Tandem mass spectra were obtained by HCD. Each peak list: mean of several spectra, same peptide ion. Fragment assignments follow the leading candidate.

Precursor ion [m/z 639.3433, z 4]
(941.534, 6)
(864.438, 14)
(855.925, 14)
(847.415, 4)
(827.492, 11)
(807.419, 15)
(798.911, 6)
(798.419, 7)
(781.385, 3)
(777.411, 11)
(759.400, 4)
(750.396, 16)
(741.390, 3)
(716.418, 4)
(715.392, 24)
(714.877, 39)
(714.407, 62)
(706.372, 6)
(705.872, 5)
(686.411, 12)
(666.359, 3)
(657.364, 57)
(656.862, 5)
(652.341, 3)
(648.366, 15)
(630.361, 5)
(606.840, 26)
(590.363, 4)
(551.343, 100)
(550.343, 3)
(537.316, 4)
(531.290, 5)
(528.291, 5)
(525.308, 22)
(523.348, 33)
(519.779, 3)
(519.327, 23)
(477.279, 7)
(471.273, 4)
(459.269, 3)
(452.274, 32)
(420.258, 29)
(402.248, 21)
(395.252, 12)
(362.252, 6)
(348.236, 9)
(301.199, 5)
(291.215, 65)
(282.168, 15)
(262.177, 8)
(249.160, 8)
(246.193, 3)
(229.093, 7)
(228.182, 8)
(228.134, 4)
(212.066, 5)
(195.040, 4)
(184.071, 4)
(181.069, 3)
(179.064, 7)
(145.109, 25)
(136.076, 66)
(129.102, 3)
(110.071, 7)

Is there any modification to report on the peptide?
Yes. Reportable: an iTRAQ 4-plex tag on the N-terminus, an iTRAQ 4-plex tag on K13 and an iTRAQ 4-plex tag on K18.

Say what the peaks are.
y1 at 291.215, y2 at 420.258, y3 at 519.327, y4 at 648.366, y5 at 777.411, y6^2+ at 525.308, y7^2+ at 606.840, y8^2+ at 657.364, y9^2+ at 714.877, y10^2+ at 750.396, y11^2+ at 807.419, y12^2+ at 864.438, b1 at 282.168, b2 at 395.252, b3 at 452.274, b4 at 551.343, b5 at 714.407, b6 at 827.492, b7 at 941.534, b7^2+ at 471.273, b8^2+ at 528.291, y2-H2O at 402.248, y4-H2O at 630.361, y5-H2O at 759.400, y9-H2O^2+ at 705.872, y10-H2O^2+ at 741.390, y11-H2O^2+ at 798.419, y11-NH3^2+ at 798.911, y12-NH3^2+ at 855.925, b8-NH3^2+ at 519.779, a4 at 523.348, a5 at 686.411, int IN at 228.134, int NN at 229.093, int K(+144.10)EE at 531.290, int TYK(+144.10) at 537.316, int DTYK(+144.10) at 652.341, int TYK(+144.10)E at 666.359, immonium H at 110.071, immonium Y at 136.076, cleaved tag at 145.109, y9-H2O^2+ isotope at 706.372

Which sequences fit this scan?
(+144.10)-HLGVYINNADTYK(+144.10)EEVEK(+144.10)
How sure: 0.99